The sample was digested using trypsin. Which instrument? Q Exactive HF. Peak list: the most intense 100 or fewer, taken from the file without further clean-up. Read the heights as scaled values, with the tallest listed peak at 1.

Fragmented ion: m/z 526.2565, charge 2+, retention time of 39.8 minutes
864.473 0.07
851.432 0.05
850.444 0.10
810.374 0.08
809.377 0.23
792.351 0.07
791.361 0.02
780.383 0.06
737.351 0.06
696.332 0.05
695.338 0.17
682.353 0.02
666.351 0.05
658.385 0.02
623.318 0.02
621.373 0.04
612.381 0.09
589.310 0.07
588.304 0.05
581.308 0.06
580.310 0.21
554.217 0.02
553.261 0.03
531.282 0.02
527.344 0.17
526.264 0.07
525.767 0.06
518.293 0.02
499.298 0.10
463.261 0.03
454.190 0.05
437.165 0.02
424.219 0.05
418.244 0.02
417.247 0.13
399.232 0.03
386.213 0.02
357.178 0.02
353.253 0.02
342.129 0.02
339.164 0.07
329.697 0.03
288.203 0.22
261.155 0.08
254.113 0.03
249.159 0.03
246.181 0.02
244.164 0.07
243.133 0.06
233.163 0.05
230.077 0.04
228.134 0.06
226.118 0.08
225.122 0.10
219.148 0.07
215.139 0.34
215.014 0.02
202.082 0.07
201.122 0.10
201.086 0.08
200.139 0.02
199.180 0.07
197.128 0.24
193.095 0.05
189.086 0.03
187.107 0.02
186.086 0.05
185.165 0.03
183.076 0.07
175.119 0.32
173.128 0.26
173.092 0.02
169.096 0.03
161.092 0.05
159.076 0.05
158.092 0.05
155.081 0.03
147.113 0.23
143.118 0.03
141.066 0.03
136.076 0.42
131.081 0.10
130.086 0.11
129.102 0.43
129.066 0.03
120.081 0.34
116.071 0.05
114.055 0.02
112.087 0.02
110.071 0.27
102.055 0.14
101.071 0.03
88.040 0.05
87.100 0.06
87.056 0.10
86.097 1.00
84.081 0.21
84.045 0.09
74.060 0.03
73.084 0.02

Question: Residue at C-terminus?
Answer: K, lysine.

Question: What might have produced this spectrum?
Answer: {"[+42.0106]-ASANLEYNK": "confident"}

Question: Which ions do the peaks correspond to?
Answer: 84.045 Imm-E-H2O, 84.081 Imm-K-NH3, 86.097 Imm-L/I, 87.056 Imm-N, 87.100 Imm-L/I 13C, 102.055 Imm-E, 114.055 b1, 129.102 y1-H2O, 130.086 y1-NH3, 136.076 Imm-Y, 147.113 y1, 173.092 a2, 183.076 b2-H2O, 201.086 b2, 254.113 b3-H2O, 261.155 y2, 424.219 y3, 553.261 y4, 666.351 y5, 780.383 y6, 791.361 b7, 851.432 y7
Probably co-isolated: ELNDYEIR (2+, m/z 526.26): 175.119 y1, 243.133 b2, 288.203 y2, 357.178 b3, 417.247 y3, 580.310 y4, 695.338 y5, 809.377 y6